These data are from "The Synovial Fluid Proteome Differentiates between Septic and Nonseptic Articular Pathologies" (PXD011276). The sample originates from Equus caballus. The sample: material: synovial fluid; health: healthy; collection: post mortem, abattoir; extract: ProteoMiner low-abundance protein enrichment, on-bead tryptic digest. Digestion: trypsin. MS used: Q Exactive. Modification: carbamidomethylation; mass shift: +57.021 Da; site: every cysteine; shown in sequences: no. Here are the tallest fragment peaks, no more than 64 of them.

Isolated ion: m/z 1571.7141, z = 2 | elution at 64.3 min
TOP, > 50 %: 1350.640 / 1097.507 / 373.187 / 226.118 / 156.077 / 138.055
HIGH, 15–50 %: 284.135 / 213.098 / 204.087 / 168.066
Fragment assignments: 156.08 y1, 213.10 y2, 284.14 y3, 1097.51 y11, 1350.64 y14, 226.12 int(QP), 373.19 int(PQF)
First choice: DTSSGGTGQPQFISQDWPGVPTQVDAAMAGH, probability 60%
Precursor neutral mass: 3141.414 Da